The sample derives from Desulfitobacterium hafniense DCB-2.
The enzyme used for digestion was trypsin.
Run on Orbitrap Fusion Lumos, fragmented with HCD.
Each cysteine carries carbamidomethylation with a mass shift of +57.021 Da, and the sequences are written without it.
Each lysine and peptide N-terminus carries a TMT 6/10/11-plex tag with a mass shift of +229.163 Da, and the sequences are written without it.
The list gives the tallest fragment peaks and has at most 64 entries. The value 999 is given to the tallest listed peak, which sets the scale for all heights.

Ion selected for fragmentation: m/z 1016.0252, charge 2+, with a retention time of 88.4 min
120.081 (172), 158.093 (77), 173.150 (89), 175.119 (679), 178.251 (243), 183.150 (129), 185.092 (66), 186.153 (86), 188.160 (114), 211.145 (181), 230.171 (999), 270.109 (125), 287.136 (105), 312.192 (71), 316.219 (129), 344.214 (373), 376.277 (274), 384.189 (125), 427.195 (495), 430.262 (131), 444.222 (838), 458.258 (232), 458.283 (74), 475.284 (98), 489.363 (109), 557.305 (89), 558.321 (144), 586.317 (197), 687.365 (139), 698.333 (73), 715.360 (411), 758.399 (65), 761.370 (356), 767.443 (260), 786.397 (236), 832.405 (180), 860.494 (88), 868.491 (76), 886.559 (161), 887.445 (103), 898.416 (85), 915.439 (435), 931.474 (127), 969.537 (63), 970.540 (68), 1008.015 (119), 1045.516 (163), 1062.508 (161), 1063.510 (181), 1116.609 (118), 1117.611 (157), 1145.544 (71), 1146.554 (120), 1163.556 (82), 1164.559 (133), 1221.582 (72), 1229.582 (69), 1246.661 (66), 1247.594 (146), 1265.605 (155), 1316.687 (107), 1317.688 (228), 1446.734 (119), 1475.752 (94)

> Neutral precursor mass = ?
That works out to 2030.036 Da: (m/z − 1.00728) × 2.

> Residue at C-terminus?
R, that is, arginine.

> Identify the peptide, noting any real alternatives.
{"NNQEAEFTTPLIPGDR": "99%"}

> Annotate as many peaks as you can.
{"120.081": "immonium F", "158.093": "y1-NH3", "175.119": "y1", "183.150": "internal-PL-CO", "211.145": "internal-PL", "230.171": "intact tag", "270.109": "internal-PGD", "312.192": "internal-TPL", "316.219": "a1", "344.214": "b1", "427.195": "y4-NH3", "430.262": "a2", "444.222": "y4", "458.258": "b2", "557.305": "y5", "558.321": "a3", "586.317": "b3", "687.365": "a4", "698.333": "b4-NH3", "715.360": "b4", "758.399": "a5", "767.443": "y7", "786.397": "b5", "868.491": "y8", "887.445": "a6", "898.416": "b6-NH3", "915.439": "b6", "969.537": "y9", "970.540": "y9 iso1", "1062.508": "b7", "1063.510": "b7 iso1", "1116.609": "y10", "1117.611": "y10 iso1", "1145.544": "b8-H2O", "1163.556": "b8", "1316.687": "y12"}